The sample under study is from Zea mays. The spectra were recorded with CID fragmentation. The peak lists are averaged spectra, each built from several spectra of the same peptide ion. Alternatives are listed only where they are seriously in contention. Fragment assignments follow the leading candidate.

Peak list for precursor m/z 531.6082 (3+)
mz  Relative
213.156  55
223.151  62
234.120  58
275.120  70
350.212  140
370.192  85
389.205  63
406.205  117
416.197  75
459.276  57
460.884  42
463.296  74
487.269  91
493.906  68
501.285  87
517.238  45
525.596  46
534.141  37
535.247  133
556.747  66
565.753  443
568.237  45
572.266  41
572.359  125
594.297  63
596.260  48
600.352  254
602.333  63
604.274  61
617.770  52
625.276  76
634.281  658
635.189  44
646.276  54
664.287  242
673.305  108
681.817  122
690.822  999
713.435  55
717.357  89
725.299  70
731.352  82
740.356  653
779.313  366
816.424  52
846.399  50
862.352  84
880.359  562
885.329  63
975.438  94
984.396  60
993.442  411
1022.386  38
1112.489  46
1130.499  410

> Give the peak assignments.
690.822 → y11 2+
634.281 → y10 2+
740.356 → y12 2+
880.359 → y7
565.753 → y9 2+
993.442 → y8
1130.499 → y9
779.313 → y6
600.352 → b5
664.287 → y5
350.212 → VLH internal
535.247 → y4
572.359 → a5
681.817 → y11-H2O 2+
406.205 → y3
975.438 → y8-H2O
487.269 → VLHH internal
501.285 → LHHL internal
862.352 → y7-H2O
731.352 → y12-H2O 2+
625.276 → y10-H2O 2+
463.296 → b4
275.120 → HH internal
493.906 → y12 3+
556.747 → y9-H2O 2+
594.297 → b10 2+
213.156 → b2
713.435 → b6
646.276 → y5-H2O
1112.489 → y9-H2O
525.596 → prec-H2O 3+
517.238 → y4-H2O
460.884 → y11 3+
534.141 → DEEC(cam) internal

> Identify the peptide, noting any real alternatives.
LVLHHLTDEEC(cam)VK (near certain)